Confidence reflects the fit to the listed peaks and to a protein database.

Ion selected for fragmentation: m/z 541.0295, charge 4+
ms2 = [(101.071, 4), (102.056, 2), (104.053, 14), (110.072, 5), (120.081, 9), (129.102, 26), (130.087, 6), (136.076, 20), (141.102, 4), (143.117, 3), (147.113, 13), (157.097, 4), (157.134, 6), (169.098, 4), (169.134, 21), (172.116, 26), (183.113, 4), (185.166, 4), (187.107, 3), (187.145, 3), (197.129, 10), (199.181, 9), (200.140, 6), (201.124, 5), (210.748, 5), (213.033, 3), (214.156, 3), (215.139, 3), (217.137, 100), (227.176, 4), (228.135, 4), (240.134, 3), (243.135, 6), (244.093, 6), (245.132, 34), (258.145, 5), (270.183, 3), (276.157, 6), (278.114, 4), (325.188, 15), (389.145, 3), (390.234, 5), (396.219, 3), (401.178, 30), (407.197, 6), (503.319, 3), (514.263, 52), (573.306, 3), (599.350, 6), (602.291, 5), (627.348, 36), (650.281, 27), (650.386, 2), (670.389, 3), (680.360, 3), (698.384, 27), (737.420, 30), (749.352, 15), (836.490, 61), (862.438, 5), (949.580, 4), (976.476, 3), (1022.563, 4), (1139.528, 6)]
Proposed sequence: REDLIAPVQYNLVNEMEK
Confidence in the match: 0.99
Next best: none
Chemical formula: C94H153N25O31S
Calculated mass: 2160.0885 Da
Bonds covered: 12 of 17
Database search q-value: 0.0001
Species: Bacillus subtilis
Measured neutral mass: 2160.089 Da
Stretches of unproven order: R1-D3, P7-Q9, N14-E15
Annotation:
y1+	147.113
y2+	276.157
y3+	407.197
y5+	650.281
y6+	749.352
y7+	862.438
y8+	976.476
b3+	401.178
b4+	514.263
b5+	627.348
b6+	698.384
b9+	1022.563
y1-H2O+	129.102
y1-NH3+	130.087
y2-H2O+	258.145
a5+	599.350
a6+	670.389
int(PVQ)	325.188
int(PVQYN)	602.291
immonium Q	101.071
immonium E	102.056
immonium M	104.053
immonium Y	136.076

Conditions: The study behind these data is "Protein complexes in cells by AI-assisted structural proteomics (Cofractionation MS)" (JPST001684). The biological source of the sample is Bacillus subtilis subsp. subtilis str. 168. Experimental condition: strain: 168. Protease used: trypsin. Measurements were performed with Q Exactive as the instrument.